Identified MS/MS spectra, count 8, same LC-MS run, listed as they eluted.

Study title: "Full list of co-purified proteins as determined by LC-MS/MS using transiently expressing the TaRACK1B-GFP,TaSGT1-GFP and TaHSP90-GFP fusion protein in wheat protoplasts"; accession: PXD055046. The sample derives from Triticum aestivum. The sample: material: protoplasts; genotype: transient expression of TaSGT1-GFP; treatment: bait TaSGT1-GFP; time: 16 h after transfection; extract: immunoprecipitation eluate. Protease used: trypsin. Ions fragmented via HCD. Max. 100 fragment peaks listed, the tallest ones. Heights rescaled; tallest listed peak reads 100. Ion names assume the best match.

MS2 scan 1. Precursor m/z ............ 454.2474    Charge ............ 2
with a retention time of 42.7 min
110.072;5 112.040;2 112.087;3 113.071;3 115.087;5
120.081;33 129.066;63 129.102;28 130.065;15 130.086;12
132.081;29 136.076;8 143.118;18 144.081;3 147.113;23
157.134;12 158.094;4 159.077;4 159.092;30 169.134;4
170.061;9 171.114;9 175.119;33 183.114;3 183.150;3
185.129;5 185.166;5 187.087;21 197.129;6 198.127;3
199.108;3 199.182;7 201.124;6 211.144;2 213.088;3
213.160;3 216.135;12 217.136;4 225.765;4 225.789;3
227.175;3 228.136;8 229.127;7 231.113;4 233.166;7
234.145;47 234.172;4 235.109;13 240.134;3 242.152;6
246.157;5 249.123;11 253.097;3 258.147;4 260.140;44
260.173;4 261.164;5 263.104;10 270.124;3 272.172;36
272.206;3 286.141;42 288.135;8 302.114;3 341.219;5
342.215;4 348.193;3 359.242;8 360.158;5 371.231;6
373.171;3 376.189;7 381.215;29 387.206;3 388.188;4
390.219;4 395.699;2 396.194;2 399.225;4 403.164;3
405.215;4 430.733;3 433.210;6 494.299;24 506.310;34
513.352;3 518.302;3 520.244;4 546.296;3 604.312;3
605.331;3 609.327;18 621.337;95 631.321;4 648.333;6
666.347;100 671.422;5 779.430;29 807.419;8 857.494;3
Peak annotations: 120.081 imm. F, 129.066 b2, 129.102 y1-H2O, 130.086 y1-NH3, 147.113 y1, 216.135 y2-H2O, 234.145 y2, 242.152 b3, 286.141 internal-LGD, 348.193 internal-LFS, 376.189 internal-DLF, 381.215 y3, 390.219 y7++, 399.225 internal-LGDL, 433.210 internal-GDLF, 494.299 y4, 609.327 y5, 648.333 y6-H2O, 666.347 y6, 779.430 y7
Leading candidate: GALGDLFSK
Match confidence: almost certain
Runners-up: n/a
Precursor mass error: -0.9 ppm | Precursor neutral mass: 906.480 Da
Probably mixed in: TWDFIAR, charge 2, m/z 454.73; its peaks: 175.119 y1, 246.157 y2, 288.135 b2, 359.242 y3, 403.164 b3, 506.310 y4, 621.337 y5, 807.419 y6

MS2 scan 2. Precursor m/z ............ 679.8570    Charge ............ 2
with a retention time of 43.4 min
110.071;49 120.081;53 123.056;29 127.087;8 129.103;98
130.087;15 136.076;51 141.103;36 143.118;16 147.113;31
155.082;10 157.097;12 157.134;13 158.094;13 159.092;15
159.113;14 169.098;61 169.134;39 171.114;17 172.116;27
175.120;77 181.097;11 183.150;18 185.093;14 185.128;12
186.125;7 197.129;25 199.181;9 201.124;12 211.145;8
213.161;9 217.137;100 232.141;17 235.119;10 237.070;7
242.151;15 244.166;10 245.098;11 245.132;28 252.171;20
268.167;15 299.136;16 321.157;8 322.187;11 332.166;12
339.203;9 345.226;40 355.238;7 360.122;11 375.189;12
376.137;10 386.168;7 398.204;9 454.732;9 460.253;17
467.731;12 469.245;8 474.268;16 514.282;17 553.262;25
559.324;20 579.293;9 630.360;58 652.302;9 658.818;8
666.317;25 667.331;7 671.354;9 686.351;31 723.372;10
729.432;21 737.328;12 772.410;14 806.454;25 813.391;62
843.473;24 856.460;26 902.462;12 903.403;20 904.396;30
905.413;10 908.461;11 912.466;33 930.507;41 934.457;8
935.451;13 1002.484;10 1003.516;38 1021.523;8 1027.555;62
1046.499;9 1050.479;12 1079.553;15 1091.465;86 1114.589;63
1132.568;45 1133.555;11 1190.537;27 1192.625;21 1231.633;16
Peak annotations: 158.094 y1-NH3, 175.120 y1, 217.137 a2, 232.141 y2, 245.132 b2, 299.136 internal-PSN, 332.166 b3, 345.226 y3, 386.168 internal-SPSN, 398.204 internal-PSNV, 460.253 y4, 469.245 internal-PSNVA, 514.282 y10++, 559.324 y5, 630.360 y6, 671.354 parent-NH3++, 729.432 y7, 843.473 y8, 930.507 y9, 1027.555 y10, 1114.589 y11
Leading candidate: MISPSNVAVDIGR
Match confidence: almost certain
Runners-up: n/a
Precursor mass error: -2.2 ppm | Precursor neutral mass: 1357.699 Da
Probably mixed in: KVEFGLPDLEGR, charge 2, m/z 680.37; its peaks: 474.268 y4, 686.351 y6, 856.460 y8, 1132.568 y10, 1231.633 y11

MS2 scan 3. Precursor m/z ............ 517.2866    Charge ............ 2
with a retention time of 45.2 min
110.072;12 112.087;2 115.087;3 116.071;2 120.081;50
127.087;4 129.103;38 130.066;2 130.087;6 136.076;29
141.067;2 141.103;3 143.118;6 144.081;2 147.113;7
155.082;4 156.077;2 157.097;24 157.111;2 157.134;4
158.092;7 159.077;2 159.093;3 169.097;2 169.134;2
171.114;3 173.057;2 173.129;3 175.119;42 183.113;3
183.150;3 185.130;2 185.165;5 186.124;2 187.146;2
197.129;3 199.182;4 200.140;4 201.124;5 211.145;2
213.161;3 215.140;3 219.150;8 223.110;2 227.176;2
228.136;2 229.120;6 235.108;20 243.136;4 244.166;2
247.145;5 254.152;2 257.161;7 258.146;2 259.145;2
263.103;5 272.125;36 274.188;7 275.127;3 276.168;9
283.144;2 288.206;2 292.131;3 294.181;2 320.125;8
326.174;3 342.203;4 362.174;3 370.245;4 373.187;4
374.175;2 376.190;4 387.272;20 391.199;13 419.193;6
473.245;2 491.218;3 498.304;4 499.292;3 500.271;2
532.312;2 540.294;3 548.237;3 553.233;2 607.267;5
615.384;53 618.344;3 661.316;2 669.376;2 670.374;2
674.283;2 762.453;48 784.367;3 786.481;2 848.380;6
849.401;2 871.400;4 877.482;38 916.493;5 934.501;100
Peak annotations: 112.087 imm. R-NH3, 120.081 imm. F, 129.103 a2, 157.097 b2, 158.092 y1-NH3, 173.057 internal-GD, 175.119 y1, 185.165 internal-LV-CO, 201.124 internal-VE-CO, 213.161 internal-LV, 215.140 internal-EL-CO, 219.150 internal-FV-CO, 229.120 internal-VE, 235.108 internal-DF-CO, 243.136 internal-EL, 247.145 internal-FV, 257.161 y2-NH3, 263.103 internal-DF, 272.125 b3, 274.188 y2, 320.125 internal-GDF, 342.203 internal-VEL, 362.174 internal-DFV, 370.245 y3-NH3, 376.190 internal-FVE, 387.272 y3, 391.199 a4, 419.193 b4, 491.218 internal-DFVE, 498.304 y4-H2O, 499.292 y4-NH3, 615.384 y5, 762.453 y6, 877.482 y7, 916.493 y8-H2O, 934.501 y8
Leading candidate: VGDFVELVR
Match confidence: almost certain
Runners-up: n/a
Precursor mass error: -1.7 ppm | Organism: Triticum aestivum | Precursor neutral mass: 1032.559 Da

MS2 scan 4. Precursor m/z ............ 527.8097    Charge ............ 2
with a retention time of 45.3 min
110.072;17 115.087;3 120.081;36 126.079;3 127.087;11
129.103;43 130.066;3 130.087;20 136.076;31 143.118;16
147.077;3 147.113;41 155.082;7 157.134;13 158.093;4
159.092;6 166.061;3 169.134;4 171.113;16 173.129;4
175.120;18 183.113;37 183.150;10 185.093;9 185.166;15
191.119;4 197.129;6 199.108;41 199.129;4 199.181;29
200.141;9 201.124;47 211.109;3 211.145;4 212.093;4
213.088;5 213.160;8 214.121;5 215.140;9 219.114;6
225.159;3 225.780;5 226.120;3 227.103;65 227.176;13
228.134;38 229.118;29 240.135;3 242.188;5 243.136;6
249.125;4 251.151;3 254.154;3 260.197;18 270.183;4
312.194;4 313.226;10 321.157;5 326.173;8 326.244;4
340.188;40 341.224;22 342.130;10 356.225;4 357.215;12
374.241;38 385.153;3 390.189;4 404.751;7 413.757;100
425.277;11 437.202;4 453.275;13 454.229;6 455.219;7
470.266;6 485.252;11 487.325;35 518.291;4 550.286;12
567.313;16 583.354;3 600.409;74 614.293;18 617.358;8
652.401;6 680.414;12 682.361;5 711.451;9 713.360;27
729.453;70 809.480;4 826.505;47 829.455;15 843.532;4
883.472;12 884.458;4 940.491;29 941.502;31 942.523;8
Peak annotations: 129.103 y1-H2O, 130.087 y1-NH3, 147.113 y1, 201.124 a2, 211.109 b2-H2O, 229.118 b2, 242.188 y2-H2O, 260.197 y2, 326.173 b3, 340.188 internal-PEL, 342.130 internal-DPE, 356.225 y6-H2O++, 357.215 y3-NH3, 374.241 y3, 404.751 y7-H2O++, 413.757 y7++, 437.202 b4-H2O, 453.275 internal-PELI, 455.219 b4, 470.266 internal-ELIN, 487.325 y4, 550.286 b5-H2O, 567.313 internal-PELIN, 600.409 y5, 729.453 y6, 809.480 y7-NH3, 826.505 y7
Leading candidate: LDPELINLK
Match confidence: almost certain
Runners-up: n/a
Precursor mass error: -2.0 ppm | Precursor neutral mass: 1053.605 Da

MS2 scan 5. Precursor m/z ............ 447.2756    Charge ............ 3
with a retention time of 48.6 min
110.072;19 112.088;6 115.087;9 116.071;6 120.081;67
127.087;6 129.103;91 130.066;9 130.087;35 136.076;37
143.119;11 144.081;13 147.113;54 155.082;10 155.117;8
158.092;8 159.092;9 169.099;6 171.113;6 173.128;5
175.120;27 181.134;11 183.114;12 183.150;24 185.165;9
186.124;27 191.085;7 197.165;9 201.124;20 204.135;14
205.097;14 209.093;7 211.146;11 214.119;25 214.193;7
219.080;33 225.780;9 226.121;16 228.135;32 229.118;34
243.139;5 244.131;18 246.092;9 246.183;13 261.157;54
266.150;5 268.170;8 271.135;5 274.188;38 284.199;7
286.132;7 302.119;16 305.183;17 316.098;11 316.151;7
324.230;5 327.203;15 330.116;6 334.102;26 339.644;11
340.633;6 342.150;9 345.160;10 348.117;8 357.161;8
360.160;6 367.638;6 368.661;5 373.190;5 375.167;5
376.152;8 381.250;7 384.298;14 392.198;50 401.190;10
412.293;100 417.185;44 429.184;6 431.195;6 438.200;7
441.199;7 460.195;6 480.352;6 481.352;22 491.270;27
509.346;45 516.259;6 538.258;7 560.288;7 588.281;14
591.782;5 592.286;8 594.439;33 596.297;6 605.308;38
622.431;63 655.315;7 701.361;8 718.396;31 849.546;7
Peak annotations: 129.103 y1-H2O, 130.087 y1-NH3, 147.113 y1, 214.193 a2, 244.131 y2-NH3, 261.157 y2, 284.199 internal-LGL, 324.230 internal-LPI, 327.203 internal-LNV, 345.160 internal-NVM, 375.167 y3-NH3, 381.250 internal-LGLP, 384.298 a4, 392.198 y3, 412.293 b4, 481.352 a5, 491.270 y4, 509.346 b5, 588.281 y5-NH3, 594.439 a6, 605.308 y5, 622.431 b6, 701.361 y6-NH3, 718.396 y6
Leading candidate: KLGLPILNVMNK
Match confidence: almost certain
Runners-up: n/a
Precursor mass error: -0.6 ppm | Precursor neutral mass: 1338.805 Da

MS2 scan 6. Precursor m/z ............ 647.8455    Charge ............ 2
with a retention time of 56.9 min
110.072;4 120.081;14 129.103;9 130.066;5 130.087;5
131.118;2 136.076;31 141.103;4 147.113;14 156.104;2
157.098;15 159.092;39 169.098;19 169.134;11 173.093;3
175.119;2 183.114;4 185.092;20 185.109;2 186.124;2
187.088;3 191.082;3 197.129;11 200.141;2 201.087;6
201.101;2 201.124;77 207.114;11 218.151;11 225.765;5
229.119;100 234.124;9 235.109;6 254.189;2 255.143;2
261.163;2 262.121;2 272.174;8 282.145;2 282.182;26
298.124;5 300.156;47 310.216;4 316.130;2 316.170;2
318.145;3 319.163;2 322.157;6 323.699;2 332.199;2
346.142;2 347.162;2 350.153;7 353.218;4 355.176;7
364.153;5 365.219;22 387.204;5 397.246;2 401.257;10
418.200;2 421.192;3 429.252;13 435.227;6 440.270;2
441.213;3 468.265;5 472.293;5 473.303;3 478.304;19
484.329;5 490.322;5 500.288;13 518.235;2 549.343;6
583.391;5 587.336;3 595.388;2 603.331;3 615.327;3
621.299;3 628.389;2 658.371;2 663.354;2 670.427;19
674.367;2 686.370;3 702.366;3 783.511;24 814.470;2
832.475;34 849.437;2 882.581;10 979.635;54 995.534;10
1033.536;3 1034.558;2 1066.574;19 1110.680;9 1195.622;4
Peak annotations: 120.081 imm. F, 129.103 y1-H2O, 130.087 y1-NH3, 136.076 imm. Y, 141.103 internal-PA-CO, 147.113 y1, 159.092 imm. W, 169.098 internal-PA, 173.093 internal-EA-CO, 200.141 y2-H2O, 201.087 internal-EA, 201.124 a2, 207.114 internal-AY-CO, 218.151 y2, 229.119 b2, 235.109 internal-AY, 261.163 internal-LF, 282.145 b3-H2O, 282.182 internal-PAL, 300.156 b3, 322.157 internal-YW-CO, 323.699 y6++, 332.199 internal-ALF, 346.142 internal-EAY-H2O, 350.153 internal-YW, 355.176 internal-WPA, 364.153 internal-EAY, 365.219 y3, 429.252 internal-PALF, 468.265 internal-WPAL, 478.304 y4, 500.288 internal-PALFA, 549.343 y5, 832.475 y7, 995.534 y8, 1066.574 y9, 1195.622 y10
Leading candidate: VEAYWPALFAK
Match confidence: almost certain
Runners-up: n/a
Precursor mass error: +0.5 ppm | Organism: Triticum aestivum | Precursor neutral mass: 1293.676 Da

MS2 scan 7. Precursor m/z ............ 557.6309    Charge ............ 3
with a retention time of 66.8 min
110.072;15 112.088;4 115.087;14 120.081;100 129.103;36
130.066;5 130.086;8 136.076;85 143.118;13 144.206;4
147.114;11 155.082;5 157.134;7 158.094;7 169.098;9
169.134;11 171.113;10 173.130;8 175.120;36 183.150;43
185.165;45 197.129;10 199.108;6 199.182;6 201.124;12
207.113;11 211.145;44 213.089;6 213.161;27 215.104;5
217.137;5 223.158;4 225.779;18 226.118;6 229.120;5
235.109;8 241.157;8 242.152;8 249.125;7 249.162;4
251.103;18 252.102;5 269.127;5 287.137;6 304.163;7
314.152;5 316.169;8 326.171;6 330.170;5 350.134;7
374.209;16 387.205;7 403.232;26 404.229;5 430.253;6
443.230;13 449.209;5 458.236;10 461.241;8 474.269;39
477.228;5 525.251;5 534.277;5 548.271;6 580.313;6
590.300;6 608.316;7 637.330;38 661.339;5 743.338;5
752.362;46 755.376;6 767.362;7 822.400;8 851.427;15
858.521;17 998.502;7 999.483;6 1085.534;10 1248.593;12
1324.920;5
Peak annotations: 112.088 imm. R-NH3, 120.081 imm. F, 136.076 imm. Y, 143.118 internal-AV-CO, 158.094 y1-NH3, 171.113 internal-AV, 175.120 y1, 183.150 internal-LP-CO, 185.165 a2, 201.124 internal-VE-CO, 207.113 internal-SF-CO, 211.145 internal-LP, 213.161 b2, 215.104 internal-VD, 229.120 internal-VE, 235.109 internal-SF, 251.103 internal-YS, 287.137 y2-NH3, 304.163 y2, 350.134 internal-DYA, 374.209 internal-PLY, 403.232 y3, 461.241 internal-PLYS, 474.269 y4, 637.330 y5, 752.362 y6, 851.427 y7, 998.502 y8, 1085.534 y9, 1248.593 y10
Leading candidate: VLPLYSFVDYAVER
Match confidence: almost certain
Runners-up: n/a
Precursor mass error: -0.4 ppm | Precursor neutral mass: 1669.871 Da

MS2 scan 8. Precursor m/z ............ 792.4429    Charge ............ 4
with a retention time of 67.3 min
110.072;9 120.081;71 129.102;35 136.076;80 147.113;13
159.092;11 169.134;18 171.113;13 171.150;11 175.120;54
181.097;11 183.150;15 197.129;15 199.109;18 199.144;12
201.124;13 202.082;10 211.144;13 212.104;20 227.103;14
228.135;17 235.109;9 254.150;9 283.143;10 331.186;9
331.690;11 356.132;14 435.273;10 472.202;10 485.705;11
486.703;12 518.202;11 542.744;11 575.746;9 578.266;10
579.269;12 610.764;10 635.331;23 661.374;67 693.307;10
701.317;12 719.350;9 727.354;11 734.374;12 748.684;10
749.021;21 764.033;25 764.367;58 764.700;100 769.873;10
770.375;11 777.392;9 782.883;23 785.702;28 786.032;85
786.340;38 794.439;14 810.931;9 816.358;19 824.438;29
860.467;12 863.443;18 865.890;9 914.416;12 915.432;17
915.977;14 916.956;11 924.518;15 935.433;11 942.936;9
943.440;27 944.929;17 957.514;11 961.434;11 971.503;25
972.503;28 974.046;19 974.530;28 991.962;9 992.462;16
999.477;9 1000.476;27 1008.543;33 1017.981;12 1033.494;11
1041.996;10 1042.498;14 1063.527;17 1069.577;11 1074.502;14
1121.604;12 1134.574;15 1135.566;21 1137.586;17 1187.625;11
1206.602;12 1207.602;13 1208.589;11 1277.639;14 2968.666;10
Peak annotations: 120.081 imm. F, 169.134 a2, 175.120 y1, 197.129 b2, 635.331 y5, 794.439 b8, 810.931 y14++, 860.467 y15++, 863.443 y7, 915.977 y16-NH3++, 924.518 y16++, 974.046 y17++, 992.462 y8, 1008.543 b10, 1063.527 y9, 1121.604 b11, 1277.639 y11
Leading candidate: VPTPNVSVVDLVVQVSKKTLAEEVNQAFR
Match confidence: almost certain
Runners-up: n/a
Precursor mass error: +0.9 ppm | Precursor neutral mass: 3165.742 Da